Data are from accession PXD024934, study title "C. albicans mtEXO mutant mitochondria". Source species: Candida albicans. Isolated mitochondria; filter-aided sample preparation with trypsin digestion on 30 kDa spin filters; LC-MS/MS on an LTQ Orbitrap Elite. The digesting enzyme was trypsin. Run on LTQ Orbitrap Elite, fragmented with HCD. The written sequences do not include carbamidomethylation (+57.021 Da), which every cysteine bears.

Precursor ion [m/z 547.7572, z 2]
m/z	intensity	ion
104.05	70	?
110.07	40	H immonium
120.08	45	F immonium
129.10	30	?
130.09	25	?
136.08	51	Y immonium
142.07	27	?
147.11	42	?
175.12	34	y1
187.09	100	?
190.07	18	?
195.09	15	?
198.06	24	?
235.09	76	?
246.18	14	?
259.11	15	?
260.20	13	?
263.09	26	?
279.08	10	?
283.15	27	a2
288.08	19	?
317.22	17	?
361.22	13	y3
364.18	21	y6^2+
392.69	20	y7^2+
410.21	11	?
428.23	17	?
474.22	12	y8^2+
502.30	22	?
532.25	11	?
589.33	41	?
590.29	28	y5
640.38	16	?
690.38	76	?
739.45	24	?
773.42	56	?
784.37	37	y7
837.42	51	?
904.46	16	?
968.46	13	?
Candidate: FYGHNDSVR
How sure: 0.99
Chemical formula: C48H67N15O15
Precursor mass error: +5.2 ppm
Bond coverage: 6 of 8
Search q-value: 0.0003
Protein: Ume1p (UME1, A0A1D8PRH3)
Location: 340-348
Neutral mass: 1093.500 Da
Order taken from the database: N5-D6, S7-V8